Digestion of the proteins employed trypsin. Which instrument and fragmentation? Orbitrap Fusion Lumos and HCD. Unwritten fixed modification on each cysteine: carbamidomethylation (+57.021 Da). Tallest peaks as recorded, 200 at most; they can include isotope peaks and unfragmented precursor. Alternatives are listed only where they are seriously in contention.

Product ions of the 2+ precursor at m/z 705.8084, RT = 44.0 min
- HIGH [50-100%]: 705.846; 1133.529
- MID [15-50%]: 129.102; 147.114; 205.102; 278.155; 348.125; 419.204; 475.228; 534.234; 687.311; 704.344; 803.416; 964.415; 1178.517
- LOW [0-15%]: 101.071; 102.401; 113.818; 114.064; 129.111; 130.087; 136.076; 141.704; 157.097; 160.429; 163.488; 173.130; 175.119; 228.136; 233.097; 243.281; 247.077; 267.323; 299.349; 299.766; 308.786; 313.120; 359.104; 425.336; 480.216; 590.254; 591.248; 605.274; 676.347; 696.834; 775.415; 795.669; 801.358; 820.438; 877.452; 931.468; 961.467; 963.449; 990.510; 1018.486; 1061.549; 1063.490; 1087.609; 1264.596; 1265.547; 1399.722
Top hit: TMDVYNPDGQDR, probability 0.99
Modifications: none; Theoretical neutral mass: 1409.5881 Da; Error: +10.0 ppm; Explained intensity: 24%; Bond coverage: 8 of 11; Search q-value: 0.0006; Measured neutral mass: 1409.602 Da; Specificity: one end was not made by the enzyme
Fragment annotation: 101.07 = imm(Q), 136.08 = imm(Y), 175.12 = y1+, 205.10 = a2+, 233.10 = b2+, 348.13 = b3+, 475.23 = y4+, 590.25 = y5+, 687.31 = y6+, 801.36 = y7+, 964.42 = y8+, 1063.49 = y9+, 1178.52 = y10+